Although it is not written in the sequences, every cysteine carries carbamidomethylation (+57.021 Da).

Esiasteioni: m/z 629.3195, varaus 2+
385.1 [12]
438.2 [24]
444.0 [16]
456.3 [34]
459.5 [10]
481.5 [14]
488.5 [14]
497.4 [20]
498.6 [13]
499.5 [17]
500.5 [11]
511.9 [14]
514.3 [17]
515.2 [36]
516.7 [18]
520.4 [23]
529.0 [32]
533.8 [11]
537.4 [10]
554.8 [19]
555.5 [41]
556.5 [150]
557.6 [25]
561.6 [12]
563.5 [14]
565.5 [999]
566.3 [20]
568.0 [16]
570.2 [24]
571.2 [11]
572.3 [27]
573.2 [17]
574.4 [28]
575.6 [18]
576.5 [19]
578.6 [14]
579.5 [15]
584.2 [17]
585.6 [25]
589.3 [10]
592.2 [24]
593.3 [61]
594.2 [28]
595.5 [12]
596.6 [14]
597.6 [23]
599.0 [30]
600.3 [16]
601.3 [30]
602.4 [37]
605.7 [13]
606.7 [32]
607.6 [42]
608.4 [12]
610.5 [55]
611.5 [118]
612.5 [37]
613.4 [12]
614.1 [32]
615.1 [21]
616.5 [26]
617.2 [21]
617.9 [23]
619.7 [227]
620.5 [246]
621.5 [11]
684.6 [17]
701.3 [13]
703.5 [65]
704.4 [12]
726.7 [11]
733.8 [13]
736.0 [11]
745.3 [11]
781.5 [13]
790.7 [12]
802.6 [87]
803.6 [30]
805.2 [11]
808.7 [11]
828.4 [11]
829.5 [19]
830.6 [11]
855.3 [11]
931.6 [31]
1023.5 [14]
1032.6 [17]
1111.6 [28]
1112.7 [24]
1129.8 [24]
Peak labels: 565.5 y10++, 620.5 precursor-H2O++, 556.5 y10-H2O++ or y5-H2O, 802.6 y7, 703.5 y6, 456.3 b5, 931.6 y8, 803.6 y7 M+1, 574.4 y5, 1129.8 y10, 704.4 y6 M+1
Likeliest peptide: GAPTEVENELAK, firm
PTMs: none
Monoisotopic mass: 1256.6248 Da
Intensity explained: 48%
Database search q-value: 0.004
Species: Bacillus subtilis
Measured neutral mass: 1256.624 Da
Termini: one end was not made by the enzyme

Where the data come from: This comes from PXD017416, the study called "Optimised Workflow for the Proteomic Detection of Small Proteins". Sample from Bacillus subtilis subsp. subtilis str. 168. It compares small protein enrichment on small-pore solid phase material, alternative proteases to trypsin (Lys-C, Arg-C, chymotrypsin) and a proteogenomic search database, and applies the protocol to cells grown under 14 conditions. Experimental condition: strain: 168 trp+; material: cells (intracellular proteins); extract: Lys-C digest; method: LTQ Orbitrap Elite, CID. Proteins were subjected to digestion with trypsin. Acquired with CID fragmentation. Fragment m/z values are accurate only to about 0.5.